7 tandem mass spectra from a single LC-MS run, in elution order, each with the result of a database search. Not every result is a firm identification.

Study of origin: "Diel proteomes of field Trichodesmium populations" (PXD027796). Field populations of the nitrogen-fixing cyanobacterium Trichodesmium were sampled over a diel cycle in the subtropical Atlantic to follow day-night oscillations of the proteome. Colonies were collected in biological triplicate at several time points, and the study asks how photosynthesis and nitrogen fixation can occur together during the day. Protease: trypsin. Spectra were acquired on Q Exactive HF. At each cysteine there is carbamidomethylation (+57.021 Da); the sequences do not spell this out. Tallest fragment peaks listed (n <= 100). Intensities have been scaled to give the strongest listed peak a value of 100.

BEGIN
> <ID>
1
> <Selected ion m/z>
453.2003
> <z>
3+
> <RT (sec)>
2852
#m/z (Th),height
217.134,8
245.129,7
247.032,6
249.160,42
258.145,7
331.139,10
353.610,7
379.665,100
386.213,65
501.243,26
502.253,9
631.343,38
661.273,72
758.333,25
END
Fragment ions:
  386.213 y4
  501.243 y5
  661.273 y6
  331.139 y6^2
  758.333 y7
  379.665 y7^2
  217.134 internal-FP-CO
  245.129 internal-FP
Putative peptide: FGFTFPCDGPGR
How sure: 0.85
Modified residues: only the fixed ones | Bonds covered: 4 of 11 | Termini: one end was not made by the enzyme | Order not fixed by the main ion series: F1-F5, G9-R12

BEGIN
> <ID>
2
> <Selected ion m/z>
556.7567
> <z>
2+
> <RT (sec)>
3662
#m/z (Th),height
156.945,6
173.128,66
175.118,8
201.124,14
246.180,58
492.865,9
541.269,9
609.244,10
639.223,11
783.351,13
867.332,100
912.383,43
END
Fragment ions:
  246.180 y2
  783.351 y7
  912.383 y8
  201.124 b2
  639.223 b6
  867.332 b8
  173.128 a2
Putative peptide: TVEGDDIDVK, carrying a sodium ion in place of a proton (+21.982 Da) at an undetermined site
How sure: 0.40

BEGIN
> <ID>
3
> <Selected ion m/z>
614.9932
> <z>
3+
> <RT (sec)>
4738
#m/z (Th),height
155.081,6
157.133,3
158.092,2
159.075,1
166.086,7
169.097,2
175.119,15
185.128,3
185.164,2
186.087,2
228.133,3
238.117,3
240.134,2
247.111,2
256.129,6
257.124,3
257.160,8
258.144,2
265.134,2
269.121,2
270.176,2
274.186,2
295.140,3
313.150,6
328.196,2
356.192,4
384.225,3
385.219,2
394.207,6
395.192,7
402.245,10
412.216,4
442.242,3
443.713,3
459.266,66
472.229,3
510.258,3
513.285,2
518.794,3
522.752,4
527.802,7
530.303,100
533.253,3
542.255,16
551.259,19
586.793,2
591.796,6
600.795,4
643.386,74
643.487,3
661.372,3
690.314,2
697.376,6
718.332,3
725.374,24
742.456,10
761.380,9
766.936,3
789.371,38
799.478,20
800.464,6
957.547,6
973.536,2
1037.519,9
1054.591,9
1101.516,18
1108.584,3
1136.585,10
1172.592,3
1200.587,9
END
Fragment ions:
  175.119 y1
  274.186 y2
  402.245 y4
  459.266 y5
  530.303 y6
  643.386 y7
  742.456 y8
  799.478 y9
  957.547 y11
  1054.591 y12
  527.802 y12^2
  247.111 b2
  718.332 b6
  789.371 b7
  395.192 b7^2
  443.713 b8^2
  472.229 b9^2
  522.752 b10^2
  1101.516 b11
  551.259 b11^2
  1200.587 b12
  600.795 b12^2
  158.092 y1-NH3
  257.160 y2-NH3
  328.196 y3-NH3
  385.219 y4-NH3
  442.242 y5-NH3
  518.794 y12-H2O^2
  725.374 b7-CH4SO
  1037.519 b11-CH4SO
  542.255 b11-H2O^2
  1136.585 b12-CH4SO
  591.796 b12-H2O^2
  761.380 a7
  1172.592 a12
  155.081 internal-PG
  157.133 internal-IA-CO
  159.075 internal-GT
  169.097 internal-PA
  185.128 internal-IA
  186.087 internal-AGG
  228.133 internal-GAV
  238.117 internal-PGT-H2O
  240.134 internal-PAA
  256.129 internal-PGT
  257.124 internal-AGGA
  258.144 internal-TGV
  313.150 internal-PGTG
  394.207 internal-PAAPG
  412.216 internal-PGTGV
Putative peptide: VM[Oxidation]M[Oxidation]RPAAPGTGVIAGGAVR
How sure: 0.65
Also possible: VM[Oxidation]MRP[Oxidation]AAPGTGVIAGGAVR, probability 0.05
Too few site-determining ions to place the modification firmly.

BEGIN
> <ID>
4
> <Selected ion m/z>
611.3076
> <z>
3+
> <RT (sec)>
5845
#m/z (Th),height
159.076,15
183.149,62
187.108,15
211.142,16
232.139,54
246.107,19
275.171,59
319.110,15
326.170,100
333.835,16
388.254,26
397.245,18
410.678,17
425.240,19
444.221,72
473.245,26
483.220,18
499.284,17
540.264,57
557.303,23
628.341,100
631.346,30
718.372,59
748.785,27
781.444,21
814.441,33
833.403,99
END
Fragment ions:
  232.139 y2
  557.303 y5
  628.341 y6
  444.221 b4
  326.170 internal-IDP
Putative peptide: LLCGECLGELGAIDPGR isolated at M+2
How sure: 0.55

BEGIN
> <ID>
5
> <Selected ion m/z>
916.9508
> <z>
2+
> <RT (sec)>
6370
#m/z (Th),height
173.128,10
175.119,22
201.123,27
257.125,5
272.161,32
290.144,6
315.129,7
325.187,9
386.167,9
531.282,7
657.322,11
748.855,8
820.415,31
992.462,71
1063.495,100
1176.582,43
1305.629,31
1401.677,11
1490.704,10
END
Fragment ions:
  820.415 y7
  992.462 y9
  1063.495 y10
  1176.582 y11
  1305.629 y12
  1490.704 y14
  201.123 b2
  272.161 b3
  657.322 b7
  325.187 b4-H2O
  173.128 a2
  257.125 internal-AGQ
  315.129 internal-GQE
  386.167 internal-AGQE
Putative peptide: SLAAGQEIAGDTS[Formyl]TLQDK
How sure: 0.15
Also possible: SLAAGQEIAGDTST[Formyl]LQDK, probability 0.10; SLAAGQEIAGDT[Formyl]STLQDK, probability 0.10
Too few site-determining ions to place the modification firmly.

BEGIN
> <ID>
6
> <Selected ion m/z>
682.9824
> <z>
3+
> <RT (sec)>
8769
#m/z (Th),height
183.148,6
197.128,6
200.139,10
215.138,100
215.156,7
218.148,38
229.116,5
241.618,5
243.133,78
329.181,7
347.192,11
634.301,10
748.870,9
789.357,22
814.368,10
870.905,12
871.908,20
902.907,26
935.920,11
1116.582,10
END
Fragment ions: none
Putative peptide: unidentified

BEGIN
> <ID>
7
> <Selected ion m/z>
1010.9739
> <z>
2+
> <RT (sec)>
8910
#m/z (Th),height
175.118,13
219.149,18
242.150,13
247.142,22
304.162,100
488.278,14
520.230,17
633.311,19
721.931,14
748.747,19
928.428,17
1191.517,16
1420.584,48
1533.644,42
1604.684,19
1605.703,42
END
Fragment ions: none
Putative peptide: no peptide assigned